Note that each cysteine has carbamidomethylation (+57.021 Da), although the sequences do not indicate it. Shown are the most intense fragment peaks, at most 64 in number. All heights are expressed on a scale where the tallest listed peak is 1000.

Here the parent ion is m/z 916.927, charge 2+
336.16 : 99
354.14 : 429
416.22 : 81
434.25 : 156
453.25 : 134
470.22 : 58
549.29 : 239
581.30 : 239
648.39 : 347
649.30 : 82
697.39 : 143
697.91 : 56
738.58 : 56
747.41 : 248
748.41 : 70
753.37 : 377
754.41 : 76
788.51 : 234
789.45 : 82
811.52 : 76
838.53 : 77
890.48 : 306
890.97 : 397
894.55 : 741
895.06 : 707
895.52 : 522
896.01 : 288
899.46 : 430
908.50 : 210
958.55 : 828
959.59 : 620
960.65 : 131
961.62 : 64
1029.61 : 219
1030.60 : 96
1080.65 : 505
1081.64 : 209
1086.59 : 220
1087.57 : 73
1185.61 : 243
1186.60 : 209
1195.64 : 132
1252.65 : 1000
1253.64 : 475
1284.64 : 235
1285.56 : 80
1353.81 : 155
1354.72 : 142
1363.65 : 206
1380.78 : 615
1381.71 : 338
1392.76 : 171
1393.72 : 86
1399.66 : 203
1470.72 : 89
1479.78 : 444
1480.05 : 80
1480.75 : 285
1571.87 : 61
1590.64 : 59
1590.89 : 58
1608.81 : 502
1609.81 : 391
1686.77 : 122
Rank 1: SHEVQGDWFVVDATDK
Est. probability: 0.99
Theoretical neutral mass: 1831.8377 Da
Explained intensity: 60%
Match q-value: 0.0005
Measured neutral mass: 1831.839 Da
Interpreted peaks:
1252.65,y11
894.55,y8
1380.78,y12
1080.65,y9
1608.81,y14
1253.64,y11 isotope
1479.78,y13
354.14,b3
1609.81,y14 isotope
753.37,b7
648.39,y6
1381.71,y12 isotope
747.41,y7
1185.61,b10
549.29,y5
581.30,b5
1284.64,b11
1086.59,b9
1081.64,y9 isotope
1186.60,b10 isotope
1363.65,y12-NH3
1399.66,b12
434.25,y4
453.25,b4
1195.64,y10
1686.77,b15
336.16,b3-H2O
1470.72,b13
649.30,y6 isotope
416.22,y4-H2O
1285.56,b11 isotope
754.41,b7 isotope
1087.57,b9 isotope
748.41,y7 isotope
1571.87,b14
470.22,b8^2
1590.89,y14-H2O

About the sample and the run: The biological material was derived from Acidithiobacillus caldus. Part of a biomining project studying planktonic and mineral-attached (biofilm) cells of acidophilic bacteria during chalcopyrite bioleaching, alone or in combinations and inoculation orders. This dataset holds proteomes of planktonic Acidithiobacillus caldus cells. The sample: material: planktonic cells. Proteins were subjected to digestion with trypsin. Instrument = LTQ Orbitrap Elite. Low-resolution MS/MS; allow 0.5 m/z on fragment masses.